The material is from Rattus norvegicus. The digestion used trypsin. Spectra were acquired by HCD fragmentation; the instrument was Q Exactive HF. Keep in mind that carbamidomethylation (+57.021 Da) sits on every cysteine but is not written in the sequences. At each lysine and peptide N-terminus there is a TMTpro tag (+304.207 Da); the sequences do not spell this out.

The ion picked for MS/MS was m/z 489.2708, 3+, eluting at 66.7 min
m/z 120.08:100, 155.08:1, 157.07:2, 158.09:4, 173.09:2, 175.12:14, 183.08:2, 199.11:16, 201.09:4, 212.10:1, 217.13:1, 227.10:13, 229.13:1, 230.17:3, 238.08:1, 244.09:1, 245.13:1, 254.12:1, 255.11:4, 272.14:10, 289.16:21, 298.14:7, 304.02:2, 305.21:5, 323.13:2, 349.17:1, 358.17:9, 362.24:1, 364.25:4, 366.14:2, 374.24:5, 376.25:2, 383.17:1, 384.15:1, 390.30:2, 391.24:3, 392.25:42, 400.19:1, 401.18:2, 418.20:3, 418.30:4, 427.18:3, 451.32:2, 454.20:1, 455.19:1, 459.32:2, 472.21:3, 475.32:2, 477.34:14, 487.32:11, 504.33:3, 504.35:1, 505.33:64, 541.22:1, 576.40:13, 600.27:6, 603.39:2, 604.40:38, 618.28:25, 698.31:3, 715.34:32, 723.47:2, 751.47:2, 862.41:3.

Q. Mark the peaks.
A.
y1 +R 175.12
y2 +N 289.16
y3 +E 418.20
y5 +EA 618.28
y6 +P 715.34
y6^2 358.17
y7 +F 862.41
b1 +S 392.25
b2 +L 505.33
b3 +V 604.40
b4 +F 751.47
y1-NH3 158.09
y2-NH3 272.14
y3-H2O 400.19
y3-NH3 401.18
y4-NH3 472.21
y5-H2O 600.27
y6-NH3 698.31
y6-H2O^2 349.17
b2-H2O 487.32
a1 364.25
a2 477.34
a3 576.40
a4 723.47
int(EA-CO) 173.09
int(EA-H2O) 183.08
int(PE-CO) 199.11
int(EA) 201.09
int(FP-CO) 217.13
int(PE) 227.10
int(EN) 244.09
int(FP) 245.13
int(PEA) 298.14
int(PEAE) 427.18
int(PEAEN) 541.22
imm(F) 120.08
cleaved tag 305.21

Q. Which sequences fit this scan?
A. {"SLVFPEAENR": "99%"}